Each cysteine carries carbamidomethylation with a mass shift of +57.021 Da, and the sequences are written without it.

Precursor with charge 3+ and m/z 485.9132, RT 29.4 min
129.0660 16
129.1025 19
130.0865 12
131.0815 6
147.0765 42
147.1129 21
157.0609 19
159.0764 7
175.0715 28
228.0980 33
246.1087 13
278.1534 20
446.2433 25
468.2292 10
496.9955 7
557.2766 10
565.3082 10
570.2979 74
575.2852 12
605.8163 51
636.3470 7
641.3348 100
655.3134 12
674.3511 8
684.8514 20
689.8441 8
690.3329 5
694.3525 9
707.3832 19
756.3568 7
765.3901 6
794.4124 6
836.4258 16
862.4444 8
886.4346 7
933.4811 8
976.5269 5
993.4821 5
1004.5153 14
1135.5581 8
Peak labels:
- 147.1129: y(1)
- 278.1534: y(2)
- 446.2433: y(4)
- 575.2852: y(5)
- 886.4346: y(8)
- 605.8163: y(11)++
- 641.3348: y(12)++
- 684.8514: y(13)++
- 175.0715: b(2)
- 246.1087: b(3)
- 570.2979: b(6)
- 655.3134: b(13)++
- 129.1025: y(1)-H2O
- 130.0865: y(1)-NH3
- 557.2766: y(5)-H2O
- 157.0609: b(2)-H2O
- 228.0980: b(3)-H2O
- 147.0765: a(2)
- 131.0815: int(SA-CO)
- 159.0764: int(SA)
- 565.3082: int(PRPVD)
- 694.3525: int(PRPVDE)
Candidates: {"SSAAPRPVDEPAMK": "firm"}
Modified residues: none
Molecular formula: C61H102N18O21S
Monoisotopic mass: 1454.7188 Da
Precursor mass error: -0.7 ppm
Explained intensity: 77%
Protein: Mediator of RNA polymerase II transcription subunit 16 (MED16, Q9Y2X0)
Order not shown by the fragments: A4-R6, P7-D9, P11-A12

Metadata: Sample origin: Homo sapiens. The technique used to fragment the peptides was HCD.